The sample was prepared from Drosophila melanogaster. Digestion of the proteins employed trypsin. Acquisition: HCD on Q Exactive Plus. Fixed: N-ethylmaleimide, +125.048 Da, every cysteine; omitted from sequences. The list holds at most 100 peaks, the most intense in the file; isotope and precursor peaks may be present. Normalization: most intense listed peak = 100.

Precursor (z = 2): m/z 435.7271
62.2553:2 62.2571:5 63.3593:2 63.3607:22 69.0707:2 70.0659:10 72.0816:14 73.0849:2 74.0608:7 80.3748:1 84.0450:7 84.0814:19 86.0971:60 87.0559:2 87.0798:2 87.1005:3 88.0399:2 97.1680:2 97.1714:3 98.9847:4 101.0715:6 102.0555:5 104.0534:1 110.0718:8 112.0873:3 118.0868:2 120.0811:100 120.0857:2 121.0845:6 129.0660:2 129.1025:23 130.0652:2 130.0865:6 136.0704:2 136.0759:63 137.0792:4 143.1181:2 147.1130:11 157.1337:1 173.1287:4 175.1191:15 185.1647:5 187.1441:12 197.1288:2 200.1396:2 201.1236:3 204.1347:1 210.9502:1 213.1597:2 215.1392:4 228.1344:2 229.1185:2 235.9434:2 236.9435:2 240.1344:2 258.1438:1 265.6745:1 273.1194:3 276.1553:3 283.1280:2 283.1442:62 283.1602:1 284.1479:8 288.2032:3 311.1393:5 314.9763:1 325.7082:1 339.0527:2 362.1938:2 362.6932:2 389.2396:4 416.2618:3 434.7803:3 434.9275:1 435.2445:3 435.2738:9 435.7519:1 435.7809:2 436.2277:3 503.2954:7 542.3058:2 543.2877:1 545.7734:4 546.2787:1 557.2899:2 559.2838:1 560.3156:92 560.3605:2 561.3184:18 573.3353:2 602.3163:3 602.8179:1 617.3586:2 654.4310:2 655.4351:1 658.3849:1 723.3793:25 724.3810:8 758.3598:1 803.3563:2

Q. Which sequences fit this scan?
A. FYGSQLR, 0.99

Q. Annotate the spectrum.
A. 120.0811 [Imm-F], 560.3156 [y_5], 136.0759 [Imm-Y], 283.1442 [a_2], 86.0971 [Imm-L/I], 723.3793 [y_6], 561.3184 [y_5 M+1], 175.1191 [y_1], 284.1479 [a_2 M+1], 724.3810 [y_6 M+1], 84.0450 [Imm-Q-NH3], 503.2954 [y_4], 101.0715 [Imm-Q], 121.0845 [Imm-F M+1], 311.1393 [b_2], 137.0792 [Imm-Y M+1], 87.1005 [Imm-L/I M+1], 112.0873 [Imm-R-NH3], 416.2618 [y_3], 273.1194 [int. GSQ], 288.2032 [y_2], 542.3058 [y_5-H2O], 362.1938 [y_6^2], 362.6932 [y_6^2 M+1], 543.2877 [y_5-NH3]

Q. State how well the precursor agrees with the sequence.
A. A theoretical m/z of 435.7271 puts the error at +0.1 ppm.

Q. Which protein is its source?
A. Prominin-like protein (promL, P82295), residues 337 to 343 (not unique: other genes encoding it, 1).